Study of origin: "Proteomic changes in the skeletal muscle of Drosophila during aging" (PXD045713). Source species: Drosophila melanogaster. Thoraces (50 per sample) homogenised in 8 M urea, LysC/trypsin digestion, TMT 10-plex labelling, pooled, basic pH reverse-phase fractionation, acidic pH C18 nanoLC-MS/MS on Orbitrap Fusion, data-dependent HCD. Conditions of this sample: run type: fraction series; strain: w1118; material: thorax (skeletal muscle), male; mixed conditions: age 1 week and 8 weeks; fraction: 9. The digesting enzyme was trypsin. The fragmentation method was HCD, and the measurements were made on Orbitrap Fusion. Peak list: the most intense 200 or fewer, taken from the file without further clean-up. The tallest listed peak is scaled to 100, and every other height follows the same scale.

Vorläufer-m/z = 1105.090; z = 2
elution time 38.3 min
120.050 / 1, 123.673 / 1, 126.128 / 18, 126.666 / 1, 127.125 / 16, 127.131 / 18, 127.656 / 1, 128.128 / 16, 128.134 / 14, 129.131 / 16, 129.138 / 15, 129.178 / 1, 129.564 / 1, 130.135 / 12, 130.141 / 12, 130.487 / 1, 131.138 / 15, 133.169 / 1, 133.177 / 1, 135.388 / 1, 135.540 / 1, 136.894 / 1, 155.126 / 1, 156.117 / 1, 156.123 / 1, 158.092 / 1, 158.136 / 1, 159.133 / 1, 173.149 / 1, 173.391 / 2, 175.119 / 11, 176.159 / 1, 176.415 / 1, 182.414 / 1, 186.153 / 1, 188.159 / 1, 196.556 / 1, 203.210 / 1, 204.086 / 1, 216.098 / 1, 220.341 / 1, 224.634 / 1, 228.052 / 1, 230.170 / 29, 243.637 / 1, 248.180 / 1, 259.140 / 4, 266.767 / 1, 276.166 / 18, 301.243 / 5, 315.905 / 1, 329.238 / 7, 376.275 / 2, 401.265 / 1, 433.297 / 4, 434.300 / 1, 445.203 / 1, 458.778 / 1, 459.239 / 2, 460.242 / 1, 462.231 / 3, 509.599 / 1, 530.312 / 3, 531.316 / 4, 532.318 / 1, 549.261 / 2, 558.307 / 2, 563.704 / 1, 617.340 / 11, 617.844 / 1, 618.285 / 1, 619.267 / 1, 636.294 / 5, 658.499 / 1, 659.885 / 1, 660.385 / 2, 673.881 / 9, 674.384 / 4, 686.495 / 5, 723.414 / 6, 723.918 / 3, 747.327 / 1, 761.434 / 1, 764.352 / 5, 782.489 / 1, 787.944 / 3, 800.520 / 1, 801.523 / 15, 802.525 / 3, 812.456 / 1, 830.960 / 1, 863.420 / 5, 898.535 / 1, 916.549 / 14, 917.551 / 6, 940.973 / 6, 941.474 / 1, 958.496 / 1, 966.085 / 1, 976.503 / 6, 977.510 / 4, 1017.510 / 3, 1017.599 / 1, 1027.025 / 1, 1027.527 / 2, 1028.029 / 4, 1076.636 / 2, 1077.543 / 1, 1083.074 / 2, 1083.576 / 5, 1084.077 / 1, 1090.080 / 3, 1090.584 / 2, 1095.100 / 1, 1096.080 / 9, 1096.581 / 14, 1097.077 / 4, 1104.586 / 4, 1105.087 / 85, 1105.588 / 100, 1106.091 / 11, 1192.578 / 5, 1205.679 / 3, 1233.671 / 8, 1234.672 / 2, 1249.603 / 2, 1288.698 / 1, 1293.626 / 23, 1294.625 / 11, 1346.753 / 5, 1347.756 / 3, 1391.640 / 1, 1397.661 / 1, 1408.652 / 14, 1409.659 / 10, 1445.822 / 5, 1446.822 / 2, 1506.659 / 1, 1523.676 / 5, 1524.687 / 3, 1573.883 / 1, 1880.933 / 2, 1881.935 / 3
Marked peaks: 175.119 y1 +R, 276.166 y2 +T, 462.231 y4 +GE, 549.261 y5 +S, 636.294 y6 +S, 764.352 y7 +Q, 863.420 y8 +V, 976.503 y9 +L, 1192.578 y11 +SE, 1293.626 y12 +T, 1408.652 y13 +D, 1523.676 y14 +D, 1880.933 y15 +K[TMT6plex], 940.973 y15(2+), 329.238 b1 +[TMT6plex]-V, 686.495 b2 +K[TMT6plex], 801.523 b3 +D, 916.549 b4 +D, 1017.599 b5 +T, 1233.671 b7 +SE, 1346.753 b8 +L, 673.881 b8(2+), 1445.822 b9 +V, 723.414 b9(2+), 1573.883 b10 +Q, 830.960 b11(2+) +S, 158.092 y1-NH3, 259.140 y2-NH3, 445.203 y4-NH3, 618.285 y6-H2O, 619.267 y6-NH3, 747.327 y7-NH3, 958.496 y9-H2O, 1506.659 y14-NH3, 898.535 b4-H2O, 301.243 a1, 658.499 a2, 1205.679 a7, 1096.080 parent-H2O(2+), 1096.581 parent-NH3(2+), 1105.087 parent(2+), 216.098 internal QS, 230.170 intact tag, 126.128 reporter, 127.125 reporter, 127.131 reporter, 128.128 reporter, 128.134 reporter, 129.131 reporter, 129.138 reporter, 130.135 reporter, 130.141 reporter, 131.138 reporter, 674.384 b8(2+) 13C, 723.918 b9(2+) 13C, 802.525 b3 13C, 917.551 b4 13C, 941.474 y15(2+) 13C, 977.510 y9 13C, 1097.077 parent-NH3(2+) 13C, 1105.588 parent(2+) 13C, 1106.091 parent(2+) 13C2, 1234.672 b7 13C, 1294.625 y12 13C, 1347.756 b8 13C, 1409.659 y13 13C, 1446.822 b9 13C, 1524.687 y14 13C, 1881.935 y15 13C
Match: [TMT6plex]-VK[TMT6plex]DDTSELVQSSGETR (secure, 99%)
Mods: a TMT 6/10/11-plex tag on the N-terminus and a TMT 6/10/11-plex tag on K2
Chemical formula: C86[13C]8H159N23[15N]2O35
Theoretical neutral mass: 2208.1640 Da
Explained intensity: 85%
Cleavages seen: 13 of 15
Source protein: Muscle-specific protein 300 kDa (Msp300, M9MRD1)
Protein positions: 4451-4466
Taxon: Drosophila melanogaster
Neutral mass: 2208.165 Da
Residues the ladder does not order: S6-E7, G13-E14